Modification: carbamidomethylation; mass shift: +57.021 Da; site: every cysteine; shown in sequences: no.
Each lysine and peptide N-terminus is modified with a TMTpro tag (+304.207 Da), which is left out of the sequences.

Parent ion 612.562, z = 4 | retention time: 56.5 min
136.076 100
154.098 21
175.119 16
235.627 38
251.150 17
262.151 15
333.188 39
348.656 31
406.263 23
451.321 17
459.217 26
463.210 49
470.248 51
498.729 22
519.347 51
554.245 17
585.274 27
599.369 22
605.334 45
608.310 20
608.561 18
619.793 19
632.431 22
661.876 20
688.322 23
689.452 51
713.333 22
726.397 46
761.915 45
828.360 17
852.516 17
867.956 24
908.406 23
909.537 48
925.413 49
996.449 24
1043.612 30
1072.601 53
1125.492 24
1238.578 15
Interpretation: TLLGYGYHLEAPDQDHASR
Estimated confidence: firm
Other contenders: none found
Modified residues: only the fixed ones
Monoisotopic mass: 2446.2202 Da
Backbone bonds with an ion: 18 of 18
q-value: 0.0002
Protein: Ryanodine receptor 2 (Ryr2, E9Q401)
Residues: 1056-1074
Protein's organism: Mus musculus
Neutral mass: 2446.219 Da
What each peak is: Imm-Y (136.076), y1 (175.119), y4^2 (235.627), int. HL (251.150), y2 (262.151), y3 (333.188), y6-17^2 (348.656), b1 (406.263), y12^3 (459.217), y8^2 (463.210), y4 (470.248), y9^2 (498.729), b2 (519.347), y10-18^2 (554.245), y5 (585.274), b8^2 (605.334), parent-17^4 (608.310), parent-17^4+i (608.561), y11^2 (619.793), b3 (632.431), b9^2 (661.876), y12^2 (688.322), b4 (689.452), y6 (713.333), b10^2 (726.397), b11^2 (761.915), y7 (828.360), b5 (852.516), b13^2 (867.956), y16^2 (908.406), b6 (909.537), y8 (925.413), y9 (996.449), b7 (1072.601), y10 (1125.492), y11 (1238.578)

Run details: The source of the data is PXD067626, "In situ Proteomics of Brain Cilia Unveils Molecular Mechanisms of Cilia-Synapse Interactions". The sample material stems from Mus musculus. Peptides were produced with trypsin as the protease. Fragmentation type: HCD.